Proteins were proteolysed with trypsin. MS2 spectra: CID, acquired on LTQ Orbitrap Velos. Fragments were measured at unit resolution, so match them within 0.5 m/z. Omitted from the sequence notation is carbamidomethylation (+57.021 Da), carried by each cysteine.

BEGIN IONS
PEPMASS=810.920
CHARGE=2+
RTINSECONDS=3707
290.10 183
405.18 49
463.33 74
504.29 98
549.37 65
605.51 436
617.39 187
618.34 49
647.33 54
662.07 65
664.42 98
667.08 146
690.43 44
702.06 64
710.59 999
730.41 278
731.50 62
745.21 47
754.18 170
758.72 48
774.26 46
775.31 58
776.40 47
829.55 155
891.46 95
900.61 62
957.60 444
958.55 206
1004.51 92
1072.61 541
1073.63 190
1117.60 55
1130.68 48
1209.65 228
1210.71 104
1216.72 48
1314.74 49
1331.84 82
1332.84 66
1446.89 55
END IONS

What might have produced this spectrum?
NSPLHDGAVIIVDDR (prob. 0.99)

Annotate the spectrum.
m/z 710.59: y13^2+
m/z 1072.61: y10
m/z 957.60: y9
m/z 605.51: y11^2+
m/z 730.41: y6
m/z 1209.65: y11
m/z 958.55: y9 iso1
m/z 1073.63: y10 iso1
m/z 617.39: y5
m/z 290.10: y2
m/z 754.18: y14^2+
m/z 829.55: y7
m/z 1210.71: y11 iso1
m/z 504.29: y4
m/z 664.42: b6
m/z 891.46: b9
m/z 1004.51: b10
m/z 1331.84: b13
m/z 1332.84: b13 iso1
m/z 549.37: b5
m/z 662.07: y12^2+
m/z 900.61: y8
m/z 731.50: y6 iso1
m/z 775.31: b8-NH3
m/z 1446.89: b14
m/z 1117.60: b11
m/z 647.33: b6-NH3
m/z 1314.74: b13-NH3
m/z 618.34: y5 iso1
m/z 405.18: y3
m/z 1216.72: b12
m/z 774.26: b8-H2O

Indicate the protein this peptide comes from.
DAC domain-containing protein (mhp486, Q600G9, Mesomycoplasma hyopneumoniae), residues 107 to 121.